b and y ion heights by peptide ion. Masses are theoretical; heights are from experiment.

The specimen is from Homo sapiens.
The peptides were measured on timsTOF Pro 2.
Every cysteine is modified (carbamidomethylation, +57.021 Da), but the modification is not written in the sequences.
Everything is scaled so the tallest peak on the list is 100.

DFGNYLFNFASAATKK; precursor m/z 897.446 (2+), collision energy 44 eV
263.103 100 b2
320.124 21 b3
434.167 48 b4
447.293 25 y4
597.230 51 b5
605.362 45 y6
710.314 52 b6
823.467 41 y8
937.510 28 y9
1084.579 35 y10
1197.663 56 y11
1360.726 32 y12
1531.790 27 y14

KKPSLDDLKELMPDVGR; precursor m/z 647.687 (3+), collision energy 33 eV
543.289 54 y5
554.366 88 b5
634.366 97 b11^2+
699.887 100 b12^2+
784.420 100 b7
842.932 71 y15^2+
897.504 76 b8
916.456 17 y8

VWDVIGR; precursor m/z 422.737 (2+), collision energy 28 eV
232.140 63 y2
345.224 47 y3
401.182 45 b3
444.293 48 y4
559.320 73 y5
745.399 100 y6

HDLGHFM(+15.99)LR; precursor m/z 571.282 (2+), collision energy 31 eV
366.177 58 b3
423.199 63 b4
582.307 100 y4
707.326 76 b6
776.387 66 y6
889.471 84 y7
1004.498 69 y8

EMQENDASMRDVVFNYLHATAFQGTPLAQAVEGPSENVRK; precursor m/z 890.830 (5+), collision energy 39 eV
261.090 100 b2
508.262 53 y9^2+
557.796 69 y10^2+
749.405 77 y14^2+
797.931 69 y15^2+
886.474 32 y8
1015.517 42 y9
1114.585 46 y10
1285.576 42 b22^2+

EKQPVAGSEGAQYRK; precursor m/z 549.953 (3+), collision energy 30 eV
258.145 97 b2
333.190 54 y5^2+
386.203 100 b3
469.738 77 y8^2+
483.256 57 b4
583.302 85 y11^2+
594.336 24 y4
631.828 100 y12^2+
665.373 85 y5
722.394 93 y6
851.437 45 y7
938.469 23 y8
995.490 54 y9
1066.528 91 y10
1262.649 47 y12

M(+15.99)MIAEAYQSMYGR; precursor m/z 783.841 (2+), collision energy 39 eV
279.083 54 b2
392.167 60 b3
395.204 54 y3
463.204 71 b4
526.244 32 y4
592.247 55 b5
613.276 57 y5
663.284 100 b6
741.335 62 y6
826.347 46 b7
904.398 53 y7
954.406 34 b8
975.435 44 y8
1104.478 57 y9
1172.479 27 b10
1175.515 28 y10
1288.599 30 y11
1419.640 59 y12

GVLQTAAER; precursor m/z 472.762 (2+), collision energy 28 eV
304.162 100 y2
446.236 58 y4
547.283 53 y5
675.342 43 y6
788.426 64 y7

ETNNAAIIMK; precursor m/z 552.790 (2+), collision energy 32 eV
278.153 59 y2
391.237 50 y3
504.321 31 y4
530.221 22 b5
575.359 100 y5
646.396 42 y6
714.342 22 b7
760.439 18 y7
827.426 21 b8
874.482 25 y8
958.466 25 b9

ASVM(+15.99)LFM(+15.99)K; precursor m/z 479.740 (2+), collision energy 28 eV
294.148 44 y2
405.180 33 b4
441.217 64 y3
518.264 42 b5
554.301 44 y4
701.336 100 y5
800.404 11 y6
887.437 39 y7

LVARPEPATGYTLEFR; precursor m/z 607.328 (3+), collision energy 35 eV
213.160 24 b2
322.187 12 y2
333.700 25 b6^2+
382.227 34 b7^2+
414.716 18 y6^2+
440.298 14 b4
451.230 33 y3
468.269 26 b9^2+
493.751 29 y8^2+
496.780 14 b10^2+
537.351 14 b5
564.314 39 y4
577.796 16 y10^2+
578.311 2 b11^2+
665.362 96 y5
666.393 100 b6
690.843 17 y12^2+
763.446 14 b7
804.412 54 y14^2+
828.425 67 y6
834.483 27 b8
853.947 21 y15^2+
885.446 69 y7
935.531 21 b9
986.494 42 y8
992.552 47 b10
1057.531 29 y9
1154.584 7 y10
1155.616 19 b11
1256.663 16 b12
1380.679 9 y12